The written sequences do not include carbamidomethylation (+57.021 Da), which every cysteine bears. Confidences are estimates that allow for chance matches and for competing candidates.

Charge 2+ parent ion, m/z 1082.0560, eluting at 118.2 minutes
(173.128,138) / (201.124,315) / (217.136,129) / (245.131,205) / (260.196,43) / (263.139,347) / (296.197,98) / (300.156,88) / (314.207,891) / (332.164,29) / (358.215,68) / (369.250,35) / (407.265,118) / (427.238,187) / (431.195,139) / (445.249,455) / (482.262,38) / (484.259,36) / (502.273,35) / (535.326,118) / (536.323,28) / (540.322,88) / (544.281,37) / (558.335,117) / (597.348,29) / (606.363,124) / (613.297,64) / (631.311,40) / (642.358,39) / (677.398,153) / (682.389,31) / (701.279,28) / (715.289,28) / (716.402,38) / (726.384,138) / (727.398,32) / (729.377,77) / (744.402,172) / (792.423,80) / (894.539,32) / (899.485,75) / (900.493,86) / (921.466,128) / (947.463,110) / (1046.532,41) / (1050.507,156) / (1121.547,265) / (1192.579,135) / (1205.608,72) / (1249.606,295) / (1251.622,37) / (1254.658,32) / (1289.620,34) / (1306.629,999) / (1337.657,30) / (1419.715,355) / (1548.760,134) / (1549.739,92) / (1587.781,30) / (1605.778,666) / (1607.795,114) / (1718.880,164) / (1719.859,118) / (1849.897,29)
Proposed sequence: SIIMIGEIGGAAEEDAAQFLK
Confidence: 0.99
Modifications: none | Formula: C95H155N23O32S | Calculated mass: 2162.0929 Da | Precursor error: +2.1 ppm | Share of listed intensity explained: 81% | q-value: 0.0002 | From protein: Succinate--CoA ligase [ADP-forming] subunit alpha (sucD, A0ABX6EH65) | Protein positions: 203-223 | Residues the ladder does not order: S1-I2, L20-K21
Fragment ions:
260.196 → y2 +LK
407.265 → y3 +F
535.326 → y4 +Q
606.363 → y5 +A
677.398 → y6 +A
792.423 → y7 +D
921.466 → y8 +E
1050.507 → y9 +E
1121.547 → y10 +A
1192.579 → y11 +A
1249.606 → y12 +G
1306.629 → y13 +G
1419.715 → y14 +I
1548.760 → y15 +E
1605.778 → y16 +G
1718.880 → y17 +I
1849.897 → y18 +M
201.124 → b2 +SI
314.207 → b3 +I
445.249 → b4 +M
558.335 → b5 +I
744.402 → b7 +GE
1289.620 → y13-NH3
1587.781 → y16-H2O
296.197 → b3-H2O
427.238 → b4-H2O
540.322 → b5-H2O
597.348 → b6-H2O
726.384 → b7-H2O
173.128 → a2
716.402 → a7
217.136 → IM-CO internal
245.131 → IM internal
300.156 → IGE internal
358.215 → IIM internal
431.195 → MIGE internal

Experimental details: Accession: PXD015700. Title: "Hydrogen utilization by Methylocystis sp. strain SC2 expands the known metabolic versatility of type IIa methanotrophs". The sample is from Methylocystis hydrogenophila. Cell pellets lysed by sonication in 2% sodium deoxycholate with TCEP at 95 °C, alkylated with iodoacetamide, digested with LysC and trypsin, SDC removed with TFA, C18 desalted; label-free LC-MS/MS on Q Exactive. Recorded for this sample: strain: SC2; material: cells. Digestion of the proteins employed trypsin. Spectra from Q Exactive.